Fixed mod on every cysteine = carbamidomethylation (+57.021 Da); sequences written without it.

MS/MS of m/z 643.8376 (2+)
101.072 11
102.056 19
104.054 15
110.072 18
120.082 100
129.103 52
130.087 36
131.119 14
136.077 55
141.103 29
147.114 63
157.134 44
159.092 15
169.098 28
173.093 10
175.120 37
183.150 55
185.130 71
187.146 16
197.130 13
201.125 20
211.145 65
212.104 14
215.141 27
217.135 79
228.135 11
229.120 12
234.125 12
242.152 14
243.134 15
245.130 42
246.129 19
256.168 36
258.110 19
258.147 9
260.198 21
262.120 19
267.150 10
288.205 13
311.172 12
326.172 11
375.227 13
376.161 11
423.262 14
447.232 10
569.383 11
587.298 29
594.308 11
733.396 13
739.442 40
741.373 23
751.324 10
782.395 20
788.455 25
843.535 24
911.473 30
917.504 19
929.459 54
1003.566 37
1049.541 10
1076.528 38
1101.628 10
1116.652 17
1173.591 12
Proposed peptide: IPFFNNMYLK 99%
Modifications: none; Chemical formula: C63H91N13O14S; Matched intensity: 39%; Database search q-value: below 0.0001; Source protein: Uncharacterized protein (CAALFM_C102490CA, Q5AIB5); Order taken from the database: N5-M7
What each peak is: 147.11 (y1) | 260.20 (y2) | 423.26 (y3) | 782.40 (y6) | 929.46 (y7) | 1076.53 (y8) | 1173.59 (y9) | 587.30 (y9(2+)) | 211.15 (b2) | 129.10 (y1-H2O) | 130.09 (y1-NH3) | 183.15 (a2) | 376.16 (internal-FNN) | 751.32 (internal-PFFNNM) | 104.05 (imm(M)) | 120.08 (imm(F)) | 136.08 (imm(Y))
Likely also present: IAALESAGVVVEK/2 at m/z 643.37, with 185.13 (b2) | 256.17 (b3) | 375.23 (y3) | 788.46 (y8) | 917.50 (y9) | 1101.63 (y11)

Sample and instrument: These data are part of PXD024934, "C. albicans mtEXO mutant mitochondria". The sample material stems from Candida albicans. Sample conditions: material: isolated mitochondria; extract: FASP trypsin digest. Digestion enzyme: trypsin. Which instrument and fragmentation? LTQ Orbitrap Elite and HCD.